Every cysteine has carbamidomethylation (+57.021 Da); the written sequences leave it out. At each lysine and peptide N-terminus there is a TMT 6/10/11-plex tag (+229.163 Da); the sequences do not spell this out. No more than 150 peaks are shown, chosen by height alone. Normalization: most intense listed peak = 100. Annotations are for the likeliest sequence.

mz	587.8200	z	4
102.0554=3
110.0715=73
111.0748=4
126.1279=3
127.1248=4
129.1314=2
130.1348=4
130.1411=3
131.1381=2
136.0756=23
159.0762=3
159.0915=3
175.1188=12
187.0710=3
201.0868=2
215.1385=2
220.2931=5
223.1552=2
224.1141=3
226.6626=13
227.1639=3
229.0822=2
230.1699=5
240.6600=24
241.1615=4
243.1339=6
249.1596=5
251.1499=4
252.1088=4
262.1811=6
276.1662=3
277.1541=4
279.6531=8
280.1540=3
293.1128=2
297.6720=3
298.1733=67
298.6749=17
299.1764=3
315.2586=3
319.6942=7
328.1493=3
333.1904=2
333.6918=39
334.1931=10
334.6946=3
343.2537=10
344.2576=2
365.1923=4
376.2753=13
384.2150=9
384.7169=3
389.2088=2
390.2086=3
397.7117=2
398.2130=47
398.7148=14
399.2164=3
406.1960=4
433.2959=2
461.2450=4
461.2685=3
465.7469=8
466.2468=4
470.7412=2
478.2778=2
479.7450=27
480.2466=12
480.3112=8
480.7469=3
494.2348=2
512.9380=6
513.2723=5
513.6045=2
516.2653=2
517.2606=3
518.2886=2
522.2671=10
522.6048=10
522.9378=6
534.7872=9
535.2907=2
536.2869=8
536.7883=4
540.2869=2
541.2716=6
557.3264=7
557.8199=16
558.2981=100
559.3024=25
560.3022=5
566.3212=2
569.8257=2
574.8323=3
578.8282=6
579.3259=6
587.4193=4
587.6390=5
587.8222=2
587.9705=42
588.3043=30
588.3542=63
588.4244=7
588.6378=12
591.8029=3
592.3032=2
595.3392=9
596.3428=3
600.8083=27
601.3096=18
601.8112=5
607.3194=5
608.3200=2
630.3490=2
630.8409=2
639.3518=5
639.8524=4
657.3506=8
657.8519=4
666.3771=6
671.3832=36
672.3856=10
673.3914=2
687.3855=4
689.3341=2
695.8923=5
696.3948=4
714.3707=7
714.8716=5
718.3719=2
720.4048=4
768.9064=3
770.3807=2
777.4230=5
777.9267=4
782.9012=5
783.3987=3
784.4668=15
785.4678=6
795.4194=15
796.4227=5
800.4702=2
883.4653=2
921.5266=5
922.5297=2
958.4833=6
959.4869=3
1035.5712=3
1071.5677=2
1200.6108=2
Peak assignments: imm(E) at 102.06 | imm(H) at 110.07 | imm(H) isotope at 111.07 | reporter ion at 126.13 | reporter ion at 127.12 | reporter ion at 129.13 | reporter ion at 130.13 | reporter ion at 130.14 | reporter ion at 131.14 | imm(Y) at 136.08 | int. AS at 159.08 | y1 at 175.12 | int. DA at 187.07 | int. AE at 201.09 | int. LE-CO at 215.14 | int. HL-CO at 223.16 | int. NH-CO at 224.11 | intact tag at 230.17 | b2(2+) at 240.66 | b2(2+) isotope at 241.16 | int. LE at 243.13 | int. YL-CO at 249.16 | int. HL at 251.15 | int. NH at 252.11 | int. YL at 277.15 | y5(2+) at 279.65 | y5(2+) isotope at 280.15 | int. EY at 293.11 | b3(2+) at 298.17 | b3(2+) isotope at 298.67 | b3(2+) 2nd isotope at 299.18 | a1 at 315.26 | b4(2+) at 333.69 | b4(2+) isotope at 334.19 | b4(2+) 2nd isotope at 334.69 | b1 at 343.25 | b1 isotope at 344.26 | int. LNH at 365.19 | b5-H2O(2+) at 389.21 | y3 at 390.21 | b5(2+) at 398.21 | b5(2+) isotope at 398.71 | b5(2+) 2nd isotope at 399.22 | int. EYL at 406.20 | y4 at 461.25 | y8(2+) at 461.27 | b6-H2O(2+) at 470.74 | int. LNHL at 478.28 | b6(2+) at 479.75 | b6(2+) isotope at 480.25 | b2 at 480.31 | b6(2+) 2nd isotope at 480.75 | int. ELNH at 494.23 | y9(2+) at 518.29 | b11(3+) at 522.27 | b11(3+) isotope at 522.60 | b11(3+) 2nd isotope at 522.94 | b7(2+) at 536.29 | b7(2+) isotope at 536.79 | y5-H2O at 540.29 | y5-NH3 at 541.27 | y5 at 558.30 | y5 isotope at 559.30 | y5 2nd isotope at 560.30 | y10-NH3(2+) at 566.32 | y10(2+) at 574.83 | prec(4+) at 587.82 | b8-H2O(2+) at 591.80 | b8-H2O(2+) isotope at 592.30 | b3 at 595.34 | b3 isotope at 596.34 | b8(2+) at 600.81 | b8(2+) isotope at 601.31 | b8(2+) 2nd isotope at 601.81 | y11-H2O(2+) at 630.35 | y11-NH3(2+) at 630.84 | y11(2+) at 639.35 | y11(2+) isotope at 639.85 | b9(2+) at 657.35 | b9(2+) isotope at 657.85 | b4 at 666.38 | y6 at 671.38 | y6 isotope at 672.39 | y6 2nd isotope at 673.39 | y12-NH3(2+) at 687.39 | y12(2+) at 695.89 | y12(2+) isotope at 696.39 | b10(2+) at 714.37 | b10(2+) isotope at 714.87 | y13-NH3(2+) at 768.91 | y13(2+) at 777.42 | y13(2+) isotope at 777.93 | b11(2+) at 782.90 | b11(2+) isotope at 783.40 | y7 at 784.47 | y7 isotope at 785.47 | b5 at 795.42 | b5 isotope at 796.42 | y8 at 921.53 | y8 isotope at 922.53 | b6 at 958.48 | b6 isotope at 959.49 | y9 at 1035.57 | b7 at 1071.57 | b8 at 1200.61
Best candidate: IHDAEYLELNHLIPASQR
Match probability: 0.99
PTMs: only the fixed ones
Calculated monoisotopic mass: 2347.2487 Da
Cleavages seen: 16 of 17
Observed mass: 2347.251 Da
Order not shown by the fragments: S16-Q17

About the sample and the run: Sample organism: Oceanidesulfovibrio marinus. Recorded for this sample: run type: fraction series; strain: CS1; material: cells. For digestion, trypsin was used. Fragment spectra were generated by HCD and measured on Q Exactive Plus.